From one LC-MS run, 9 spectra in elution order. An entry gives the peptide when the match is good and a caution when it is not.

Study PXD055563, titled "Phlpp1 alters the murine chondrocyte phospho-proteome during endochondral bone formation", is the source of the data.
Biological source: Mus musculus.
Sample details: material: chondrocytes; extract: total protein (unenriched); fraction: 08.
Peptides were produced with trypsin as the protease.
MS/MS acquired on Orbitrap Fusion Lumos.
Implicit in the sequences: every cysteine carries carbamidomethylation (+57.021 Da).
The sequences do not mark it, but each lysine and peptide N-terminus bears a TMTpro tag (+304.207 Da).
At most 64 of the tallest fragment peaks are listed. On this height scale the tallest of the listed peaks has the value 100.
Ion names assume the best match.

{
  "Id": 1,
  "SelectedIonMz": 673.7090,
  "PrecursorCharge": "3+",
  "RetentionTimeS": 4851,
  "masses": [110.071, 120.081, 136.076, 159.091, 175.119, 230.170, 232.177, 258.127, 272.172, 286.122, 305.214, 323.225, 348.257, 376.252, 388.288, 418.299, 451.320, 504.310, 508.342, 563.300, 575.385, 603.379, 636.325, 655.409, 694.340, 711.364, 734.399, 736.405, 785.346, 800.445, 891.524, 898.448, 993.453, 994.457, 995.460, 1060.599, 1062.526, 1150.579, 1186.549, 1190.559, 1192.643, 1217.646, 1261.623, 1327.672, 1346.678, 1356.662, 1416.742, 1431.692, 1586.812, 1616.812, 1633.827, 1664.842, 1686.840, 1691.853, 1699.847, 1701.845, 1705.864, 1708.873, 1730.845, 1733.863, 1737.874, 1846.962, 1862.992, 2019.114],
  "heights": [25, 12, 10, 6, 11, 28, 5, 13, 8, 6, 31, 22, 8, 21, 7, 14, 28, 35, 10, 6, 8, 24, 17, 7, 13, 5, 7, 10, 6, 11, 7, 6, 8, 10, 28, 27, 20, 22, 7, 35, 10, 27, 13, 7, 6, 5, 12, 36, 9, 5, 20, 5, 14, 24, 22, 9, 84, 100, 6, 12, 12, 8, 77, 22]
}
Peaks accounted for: 451.320: y1 +K, 508.342: y2 +G, 655.409: y3 +F, 1217.646: y9, 1416.742: y11 +AQ, 376.252: b1 +A, 504.310: b2 +Q, 603.379: b3 +V, 1150.579: b9, 348.257: a1, 575.385: a3, 2019.114: precursor, 120.081: imm(F), 305.214: tag ion
Leading candidate: AQVAQPGGDTIFGK with a sodium ion in place of a proton (+21.982 Da) (unlocalised)
Conf.: very likely

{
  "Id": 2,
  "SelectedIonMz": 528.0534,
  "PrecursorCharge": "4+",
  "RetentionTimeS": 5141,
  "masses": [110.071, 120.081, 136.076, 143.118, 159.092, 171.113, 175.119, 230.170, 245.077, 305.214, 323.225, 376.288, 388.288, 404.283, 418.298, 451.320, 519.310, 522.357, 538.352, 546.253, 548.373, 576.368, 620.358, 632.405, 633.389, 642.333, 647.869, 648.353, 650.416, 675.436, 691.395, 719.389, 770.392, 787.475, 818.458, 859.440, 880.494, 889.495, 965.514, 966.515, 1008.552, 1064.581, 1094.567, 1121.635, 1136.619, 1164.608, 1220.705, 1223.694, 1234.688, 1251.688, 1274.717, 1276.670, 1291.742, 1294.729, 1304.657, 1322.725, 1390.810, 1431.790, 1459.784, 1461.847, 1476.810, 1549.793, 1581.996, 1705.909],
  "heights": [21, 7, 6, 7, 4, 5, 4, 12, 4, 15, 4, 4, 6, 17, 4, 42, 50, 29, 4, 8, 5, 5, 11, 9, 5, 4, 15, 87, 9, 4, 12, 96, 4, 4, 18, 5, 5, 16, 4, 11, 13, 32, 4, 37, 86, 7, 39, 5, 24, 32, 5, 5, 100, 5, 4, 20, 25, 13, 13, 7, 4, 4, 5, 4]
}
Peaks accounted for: no ion series assigned
Leading candidate: no peptide assigned

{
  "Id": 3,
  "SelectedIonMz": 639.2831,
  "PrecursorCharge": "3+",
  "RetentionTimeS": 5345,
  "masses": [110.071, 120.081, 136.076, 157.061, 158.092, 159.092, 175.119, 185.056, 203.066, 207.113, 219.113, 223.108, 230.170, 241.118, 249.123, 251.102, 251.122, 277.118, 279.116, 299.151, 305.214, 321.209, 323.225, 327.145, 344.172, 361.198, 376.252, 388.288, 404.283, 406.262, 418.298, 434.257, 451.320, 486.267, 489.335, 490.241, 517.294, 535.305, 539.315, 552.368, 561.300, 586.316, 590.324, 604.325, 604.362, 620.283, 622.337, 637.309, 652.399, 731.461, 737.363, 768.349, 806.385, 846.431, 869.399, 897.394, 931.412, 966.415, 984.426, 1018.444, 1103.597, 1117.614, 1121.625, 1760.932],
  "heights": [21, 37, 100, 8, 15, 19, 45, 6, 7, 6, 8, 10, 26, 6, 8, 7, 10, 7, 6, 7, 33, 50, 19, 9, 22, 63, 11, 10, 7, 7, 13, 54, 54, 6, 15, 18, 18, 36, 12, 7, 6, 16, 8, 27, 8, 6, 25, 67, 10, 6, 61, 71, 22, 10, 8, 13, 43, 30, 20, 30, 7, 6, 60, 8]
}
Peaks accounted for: 175.119: y1 +R, 361.198: y2 +W, 490.241: y3 +E, 637.309: y4 +F, 768.349: y5 +M, 931.412: y6 +Y, 1018.444: y7 +S, 434.257: b1 +E, 535.305: b2 +T, 622.337: b3 +S, 737.363: b4 +D, 897.394: b5 +C, 984.426: b6 +S, 158.092: y1-NH3, 344.172: y2-NH3, 620.283: y4-NH3, 517.294: b2-H2O, 604.325: b3-H2O, 966.415: b6-H2O, 406.262: a1, 869.399: a5, 185.056: internal SD-H2O, 203.066: internal SD, 223.108: internal SY-CO, 249.123: internal FE-CO, 251.102: internal SY, 251.122: internal MF-CO, 277.118: internal FE, 279.116: internal MF, 120.081: imm(F), 136.076: imm(Y), 159.092: imm(W), 305.214: tag ion
Leading candidate: ETSDCSYMFEWR picked at isotope +1
Conf.: near certain
Chemical formula: C77[13C]7H120N18[15N]2O27S2
Backbone bonds with an ion: 11 of 11
Order taken from the database: none

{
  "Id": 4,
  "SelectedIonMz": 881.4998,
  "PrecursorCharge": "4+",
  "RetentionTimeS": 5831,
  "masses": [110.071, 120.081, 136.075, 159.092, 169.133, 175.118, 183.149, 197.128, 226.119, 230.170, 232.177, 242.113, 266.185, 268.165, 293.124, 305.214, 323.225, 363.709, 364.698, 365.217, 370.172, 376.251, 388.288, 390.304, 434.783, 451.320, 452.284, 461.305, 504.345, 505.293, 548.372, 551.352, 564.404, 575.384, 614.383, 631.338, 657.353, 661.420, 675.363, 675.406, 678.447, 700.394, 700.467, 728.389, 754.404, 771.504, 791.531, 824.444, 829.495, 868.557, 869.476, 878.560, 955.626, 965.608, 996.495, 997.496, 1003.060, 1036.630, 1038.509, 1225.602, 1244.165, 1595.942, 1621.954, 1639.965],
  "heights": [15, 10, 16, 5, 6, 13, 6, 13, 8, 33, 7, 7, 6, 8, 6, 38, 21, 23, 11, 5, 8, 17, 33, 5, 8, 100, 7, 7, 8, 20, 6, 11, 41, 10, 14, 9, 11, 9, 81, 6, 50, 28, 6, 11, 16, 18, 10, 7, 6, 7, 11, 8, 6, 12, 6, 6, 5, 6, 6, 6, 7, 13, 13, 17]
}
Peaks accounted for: 451.320: y1 +K, 564.404: y2 +L, 678.447: y3 +N, 791.531: y4 +L, 878.560: y5 +S, 1036.630: y7 +GT, 376.251: b1 +A, 505.293: b2 +E, 869.476: b11 2+, 1003.060: b14 2+ +PVA, 661.420: y3-NH3, 675.363: b4-H3PO4, 1639.965: b11-H3PO4, 169.133: internal PV-CO, 197.128: internal PV, 242.113: internal PGS, 268.165: internal PVA, 365.217: internal PPVA, 370.172: internal PGSQ, 504.345: internal AK, 575.384: internal AAK, 700.467: internal AKPV, 771.504: internal PVAAK, 868.557: internal PPVAAK, 305.214: tag ion
Leading candidate: AETS[+79.9663]PPPVAAKPVALPGSQGTSLNLK
Conf.: likely
Alternatives: AET[+79.9663]SPPPVAAKPVALPGSQGTSLNLK - long shot
Same sequence; the site is what is uncertain.

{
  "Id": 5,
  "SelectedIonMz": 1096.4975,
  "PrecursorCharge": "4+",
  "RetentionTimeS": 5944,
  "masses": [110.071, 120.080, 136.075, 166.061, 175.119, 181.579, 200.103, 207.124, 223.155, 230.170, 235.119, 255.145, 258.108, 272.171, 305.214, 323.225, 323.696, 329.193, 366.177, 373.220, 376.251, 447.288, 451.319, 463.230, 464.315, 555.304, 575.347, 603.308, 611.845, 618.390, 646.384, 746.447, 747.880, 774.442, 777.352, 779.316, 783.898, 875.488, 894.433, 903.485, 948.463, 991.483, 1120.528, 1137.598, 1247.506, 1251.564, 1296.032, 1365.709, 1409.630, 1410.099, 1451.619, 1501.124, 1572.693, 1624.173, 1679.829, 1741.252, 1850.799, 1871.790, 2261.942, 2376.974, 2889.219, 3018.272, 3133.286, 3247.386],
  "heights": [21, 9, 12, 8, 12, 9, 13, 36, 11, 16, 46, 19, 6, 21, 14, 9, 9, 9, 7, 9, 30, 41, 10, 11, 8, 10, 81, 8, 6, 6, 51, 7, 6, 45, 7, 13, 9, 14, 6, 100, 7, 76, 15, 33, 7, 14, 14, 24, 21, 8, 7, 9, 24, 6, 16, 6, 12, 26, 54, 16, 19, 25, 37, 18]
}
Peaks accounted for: 175.119: y1 +R, 272.171: y2 +P, 373.220: y3 +T, 603.308: y5 +TE, 894.433: y7 +YQ, 991.483: y8 +P, 1120.528: y9 +E, 1251.564: y10 +M, 1409.630: y12 +GT, 1572.693: y13 +Y, 2261.942: y18, 2376.974: y19 +D, 1296.032: y21 2+ +VD, 2889.219: y24 +ANI, 3018.272: y25 +E, 3133.286: y26 +D, 376.251: b1 +A, 447.288: b2 +A, 575.347: b3 +Q, 646.384: b4 +A, 774.442: b5 +Q, 903.485: b6 +E, 1137.598: b8 +PH, 1365.709: b10 +ID, 747.880: b11 2+ +E, 1679.829: b13 +AN, 255.145: y2-NH3, 1501.124: y25-NH3 2+, 618.390: a4, 746.447: a5, 875.488: a6, 200.103: internal AQ, 207.124: internal PH-CO, 235.119: internal PH, 258.108: internal QE, 366.177: internal HID, 463.230: internal PHID, 110.071: imm(H), 120.080: imm(F), 136.075: imm(Y), 305.214: tag ion
Leading candidate: AAQAQEPHIDEANIVDDFQDYNYGTMEPYQTETPR plus a sodium ion in place of a proton (+21.982 Da), site not determined
Conf.: very likely

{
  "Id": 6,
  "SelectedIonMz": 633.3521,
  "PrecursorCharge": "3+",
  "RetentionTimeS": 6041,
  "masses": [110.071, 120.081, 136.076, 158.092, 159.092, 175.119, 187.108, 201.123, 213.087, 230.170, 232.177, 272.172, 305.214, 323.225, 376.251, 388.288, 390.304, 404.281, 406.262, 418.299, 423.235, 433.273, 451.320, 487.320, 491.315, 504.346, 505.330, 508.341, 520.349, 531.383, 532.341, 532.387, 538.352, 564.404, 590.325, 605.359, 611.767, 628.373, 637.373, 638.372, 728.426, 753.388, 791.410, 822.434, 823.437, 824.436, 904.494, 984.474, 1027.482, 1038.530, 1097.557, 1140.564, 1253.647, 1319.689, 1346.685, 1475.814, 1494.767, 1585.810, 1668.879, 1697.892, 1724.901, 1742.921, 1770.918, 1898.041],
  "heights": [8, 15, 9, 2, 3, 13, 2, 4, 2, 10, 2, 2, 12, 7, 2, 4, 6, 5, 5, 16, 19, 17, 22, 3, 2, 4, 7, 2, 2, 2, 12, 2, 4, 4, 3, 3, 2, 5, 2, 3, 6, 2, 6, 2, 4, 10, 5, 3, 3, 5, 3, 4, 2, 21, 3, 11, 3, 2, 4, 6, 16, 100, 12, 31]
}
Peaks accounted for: 175.119: y1 +R, 423.235: y3 +FT, 1494.767: y13, 404.281: b1 +V, 491.315: b2 +S, 628.373: b3 +H, 1475.814: b11, 158.092: y1-NH3, 1027.482: y9-NH3, 1140.564: y10-NH3, 1253.647: y11-NH3, 1898.041: precursor, 110.071: imm(H), 120.081: imm(F), 305.214: tag ion
Leading candidate: VSHLLGINVTDFTR with a sodium ion in place of a proton (+21.982 Da); the site is not settled
Conf.: toss-up

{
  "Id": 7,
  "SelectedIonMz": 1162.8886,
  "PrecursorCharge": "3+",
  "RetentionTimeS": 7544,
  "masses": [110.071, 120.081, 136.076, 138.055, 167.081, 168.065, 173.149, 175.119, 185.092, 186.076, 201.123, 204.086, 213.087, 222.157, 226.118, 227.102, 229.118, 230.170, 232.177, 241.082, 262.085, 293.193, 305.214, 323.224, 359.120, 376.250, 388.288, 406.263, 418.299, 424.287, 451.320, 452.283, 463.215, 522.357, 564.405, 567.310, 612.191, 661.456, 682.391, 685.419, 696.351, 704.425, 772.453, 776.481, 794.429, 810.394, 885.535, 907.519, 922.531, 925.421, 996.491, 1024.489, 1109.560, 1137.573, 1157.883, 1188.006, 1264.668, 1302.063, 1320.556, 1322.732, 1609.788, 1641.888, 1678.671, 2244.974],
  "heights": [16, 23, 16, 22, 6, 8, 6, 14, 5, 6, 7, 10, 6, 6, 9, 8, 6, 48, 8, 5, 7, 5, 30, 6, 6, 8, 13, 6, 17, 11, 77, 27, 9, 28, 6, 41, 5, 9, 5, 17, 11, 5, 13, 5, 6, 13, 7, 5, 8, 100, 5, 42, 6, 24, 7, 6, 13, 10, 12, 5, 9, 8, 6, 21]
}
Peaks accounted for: 451.320: y1 +K, 522.357: y2 +A, 685.419: y3 +Y, 772.453: y4 +S, 885.535: y5 +L, 1264.668: y8 +EVE[+21.9819], 1609.788: y11 +ETD, 452.283: b1 +F, 567.310: b2 +D, 696.351: b3 +E, 810.394: b4 +N, 925.421: b5 +D, 1024.489: b6 +V, 1137.573: b7 +I, 424.287: a1, 996.491: a6, 201.123: internal LS, 229.118: internal EV, 262.085: internal TC, 359.120: internal DEN, 120.081: imm(F), 136.076: imm(Y), 305.214: tag ion
Leading candidate: FDENDVITCFANFETDEVELSYAK and a sodium ion in place of a proton (+21.982 Da), position not fixed by the fragments
Conf.: very likely

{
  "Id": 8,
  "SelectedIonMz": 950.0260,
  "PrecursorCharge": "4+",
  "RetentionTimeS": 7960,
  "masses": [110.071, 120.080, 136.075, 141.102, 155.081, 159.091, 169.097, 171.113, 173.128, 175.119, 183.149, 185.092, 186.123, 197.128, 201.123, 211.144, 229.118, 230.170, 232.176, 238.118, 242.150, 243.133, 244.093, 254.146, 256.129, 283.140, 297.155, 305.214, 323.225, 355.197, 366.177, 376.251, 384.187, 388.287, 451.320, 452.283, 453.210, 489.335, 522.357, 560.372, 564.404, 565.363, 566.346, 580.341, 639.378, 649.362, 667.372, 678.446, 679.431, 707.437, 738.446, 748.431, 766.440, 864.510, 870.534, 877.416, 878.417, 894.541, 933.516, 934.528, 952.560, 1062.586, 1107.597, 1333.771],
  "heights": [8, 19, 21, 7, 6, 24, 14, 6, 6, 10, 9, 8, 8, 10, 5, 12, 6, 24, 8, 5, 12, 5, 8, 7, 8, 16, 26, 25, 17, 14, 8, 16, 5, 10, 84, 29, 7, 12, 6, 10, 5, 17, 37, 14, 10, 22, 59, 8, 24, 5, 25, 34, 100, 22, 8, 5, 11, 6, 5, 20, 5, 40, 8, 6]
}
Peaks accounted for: 451.320: y1 +K, 566.346: y2 +N[+0.9840], 679.431: y3 +L, 864.510: y5 +GQ, 1107.597: y7 +DQ, 1333.771: y9 +LL, 452.283: b1 +F, 580.341: b2 +Q, 667.372: b3 +S, 766.440: b4 +V, 934.528: b6 +PA, 1062.586: b7 +Q, 649.362: b3-H2O, 748.431: b4-H2O, 639.378: a3, 738.446: a4, 141.102: internal PA-CO, 155.081: internal PG, 169.097: internal PA, 171.113: internal GI, 183.149: internal PL-CO, 185.092: internal SP, 197.128: internal VP, 201.123: internal LD-CO, 211.144: internal PL, 229.118: internal LD, 242.150: internal LQ, 244.093: internal DQ, 283.140: internal QPG, 297.155: internal PAQ, 355.197: internal SVPA, 384.187: internal PGQT, 120.080: imm(F), 136.075: imm(Y), 305.214: tag ion
Leading candidate: FQSVPAQPGQTSPLLQYFGILLDQGQLN[+0.9840]K
Conf.: very likely
Chemical formula: C162[13C]14H276N38[15N]4O50
Backbone bonds with an ion: 12 of 28
Order taken from the database: P5-A6, P8-I20, D23-Q24, G25-Q26

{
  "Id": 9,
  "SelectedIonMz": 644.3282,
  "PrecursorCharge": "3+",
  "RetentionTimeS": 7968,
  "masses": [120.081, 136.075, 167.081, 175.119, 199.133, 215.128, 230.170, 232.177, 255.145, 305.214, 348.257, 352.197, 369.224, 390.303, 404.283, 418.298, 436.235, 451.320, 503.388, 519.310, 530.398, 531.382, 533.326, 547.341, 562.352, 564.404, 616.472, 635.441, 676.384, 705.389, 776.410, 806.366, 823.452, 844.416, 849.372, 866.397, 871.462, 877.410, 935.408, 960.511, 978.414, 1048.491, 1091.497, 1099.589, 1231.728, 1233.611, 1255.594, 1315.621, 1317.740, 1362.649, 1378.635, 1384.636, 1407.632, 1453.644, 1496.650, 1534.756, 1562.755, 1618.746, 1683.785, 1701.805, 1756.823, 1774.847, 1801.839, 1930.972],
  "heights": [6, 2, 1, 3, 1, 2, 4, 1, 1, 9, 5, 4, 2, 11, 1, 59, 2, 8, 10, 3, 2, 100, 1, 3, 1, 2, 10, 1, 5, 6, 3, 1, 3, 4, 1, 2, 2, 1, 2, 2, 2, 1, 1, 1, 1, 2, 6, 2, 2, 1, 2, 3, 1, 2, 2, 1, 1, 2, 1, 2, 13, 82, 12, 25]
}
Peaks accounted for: 175.119: y1 +R, 369.224: y3 +PP, 844.416: y7, 1255.594: y10 +FLE[+21.9819], 1384.636: y11 +E, 418.298: b1 +I, 547.341: b2 +E, 676.384: b3 +E, 823.452: b4 +F, 1562.755: b10, 255.145: y2-NH3, 352.197: y3-NH3, 978.414: y8-NH3, 1091.497: y9-NH3, 1496.650: y12-NH3, 390.303: a1, 1534.756: a10, 1930.972: precursor, 120.081: imm(F), 305.214: tag ion
Leading candidate: IEEFLEAMLCPPR with a sodium ion in place of a proton (+21.982 Da); the site is not settled
Conf.: very likely